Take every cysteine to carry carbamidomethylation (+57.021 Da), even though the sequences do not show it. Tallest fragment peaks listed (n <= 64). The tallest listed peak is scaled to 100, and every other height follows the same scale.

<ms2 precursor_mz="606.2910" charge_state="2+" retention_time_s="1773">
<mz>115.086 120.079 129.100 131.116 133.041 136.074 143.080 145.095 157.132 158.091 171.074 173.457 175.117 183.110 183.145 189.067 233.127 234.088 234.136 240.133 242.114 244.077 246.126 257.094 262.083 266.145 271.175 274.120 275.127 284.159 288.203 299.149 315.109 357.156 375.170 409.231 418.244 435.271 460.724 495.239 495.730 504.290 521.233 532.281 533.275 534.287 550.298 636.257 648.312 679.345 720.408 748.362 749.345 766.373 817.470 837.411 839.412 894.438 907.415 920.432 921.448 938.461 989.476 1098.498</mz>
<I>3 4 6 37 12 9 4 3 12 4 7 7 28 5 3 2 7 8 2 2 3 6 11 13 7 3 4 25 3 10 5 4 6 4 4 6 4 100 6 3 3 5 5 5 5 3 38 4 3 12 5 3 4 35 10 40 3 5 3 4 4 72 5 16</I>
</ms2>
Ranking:
#1 ICTASEN[Deamidated]FLR (confidence 0.99)
Formula: C51H82N14O18S
Calculated mass: 1210.5652 Da
Neutral mass: 1210.567 Da
Order taken from the database: none
Assigned peaks: 175.117 [y1] | 288.203 [y2] | 435.271 [y3] | 550.298 [y4] | 679.345 [y5] | 766.373 [y6] | 837.411 [y7] | 938.461 [y8] | 1098.498 [y9] | 274.120 [b2] | 375.170 [b3] | 158.091 [y1-NH3] | 271.175 [y2-NH3] | 418.244 [y3-NH3] | 533.275 [y4-NH3] | 748.362 [y6-H2O] | 749.345 [y6-NH3] | 460.724 [y8-H2O^2] | 357.156 [b3-H2O] | 246.126 [a2] | 244.077 [CT-H2O internal] | 262.083 [CT internal] | 120.079 [immonium F]

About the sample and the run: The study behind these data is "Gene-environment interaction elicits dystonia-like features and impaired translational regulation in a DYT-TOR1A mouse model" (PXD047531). Taxonomy: Mus musculus. Experimental condition: material: cerebral cortex; treatment: naive (no nerve injury); fraction: 5. Enzymatic digestion was performed using trypsin. Fragmentation by HCD; spectra measured on Orbitrap Fusion.